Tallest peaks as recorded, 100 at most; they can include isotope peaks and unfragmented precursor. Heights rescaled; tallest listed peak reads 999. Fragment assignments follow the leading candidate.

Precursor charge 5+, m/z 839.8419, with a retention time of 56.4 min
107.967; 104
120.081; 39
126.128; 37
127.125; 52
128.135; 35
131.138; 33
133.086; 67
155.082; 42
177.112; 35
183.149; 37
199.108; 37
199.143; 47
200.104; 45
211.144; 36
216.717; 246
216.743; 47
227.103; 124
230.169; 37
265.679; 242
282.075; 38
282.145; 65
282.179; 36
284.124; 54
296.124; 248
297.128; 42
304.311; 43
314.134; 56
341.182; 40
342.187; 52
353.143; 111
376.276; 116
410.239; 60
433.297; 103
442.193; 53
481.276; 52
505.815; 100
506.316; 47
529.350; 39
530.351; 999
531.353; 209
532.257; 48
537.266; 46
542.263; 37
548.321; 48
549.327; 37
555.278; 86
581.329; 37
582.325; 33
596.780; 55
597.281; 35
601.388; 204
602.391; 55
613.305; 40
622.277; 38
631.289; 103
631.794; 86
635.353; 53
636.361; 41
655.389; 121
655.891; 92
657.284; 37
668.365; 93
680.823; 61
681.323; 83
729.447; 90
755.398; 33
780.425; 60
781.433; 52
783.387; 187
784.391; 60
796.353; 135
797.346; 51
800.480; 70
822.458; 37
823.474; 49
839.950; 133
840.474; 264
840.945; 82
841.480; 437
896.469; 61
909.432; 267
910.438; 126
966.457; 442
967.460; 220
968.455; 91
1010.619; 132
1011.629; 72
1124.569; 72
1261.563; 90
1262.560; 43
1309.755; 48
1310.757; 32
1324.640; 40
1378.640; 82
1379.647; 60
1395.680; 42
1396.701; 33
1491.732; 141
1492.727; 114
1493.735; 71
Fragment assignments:
376.28: y1
433.30: y2
530.35: y3
265.68: y3++
601.39: y4
729.45: y5
800.48: y6
1010.62: y8
505.82: y8++
1309.76: y11
655.39: y11++
537.27: b2
681.32: b4
796.35: b5
909.43: b6
966.46: b7
1378.64: b11
1491.73: b12
1261.56: b10-H2O
155.08: int GP
183.15: int LP-CO
199.11: int PT
200.10: int AQ
211.14: int LP
227.10: int PE
282.18: int PLA
284.12: int GPE
296.12: int PES-H2O
314.13: int PES
342.19: int PML
410.24: int PLAQ
442.19: int PDTQ
481.28: int PLAQA
542.26: int PMLAE
555.28: int PDTQL
581.33: int PTTPLA
613.31: int PMLAEA
668.37: int PDTQLL
120.08: immonium F
230.17: whole tag
126.13: tag reporter
127.13: tag reporter
128.14: tag reporter
131.14: tag reporter
297.13: int PES-H2O 13C
506.32: y8++ 13C
531.35: y3 13C
602.39: y4 13C
655.89: y11++ 13C
910.44: b6 13C
967.46: b7 13C
1011.63: y8 13C
1262.56: b10-H2O 13C
1310.76: y11 13C
1379.65: b11 13C
1492.73: b12 13C
1493.74: b12 13C2
Leading candidate: (tmt)-FC(cam)SGDLGPESVLPDTQLLDPMLAEAPTTPLAQAPGK(tmt) (0.90)
Share of listed intensity explained: 65% | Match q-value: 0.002 | Neutral mass: 4194.173 Da

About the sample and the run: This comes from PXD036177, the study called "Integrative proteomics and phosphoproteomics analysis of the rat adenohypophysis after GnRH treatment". The sample was prepared from Rattus norvegicus. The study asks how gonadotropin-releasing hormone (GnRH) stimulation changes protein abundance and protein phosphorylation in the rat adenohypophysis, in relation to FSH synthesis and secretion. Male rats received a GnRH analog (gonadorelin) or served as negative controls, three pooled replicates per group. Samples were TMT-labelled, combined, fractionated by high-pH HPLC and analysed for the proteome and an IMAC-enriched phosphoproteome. The sample: material: adenohypophysis; multiplexed conditions: negative control and GnRH (gonadorelin) treated. Digestion protease: trypsin. Fragment spectra were generated by HCD and measured on Q Exactive HF.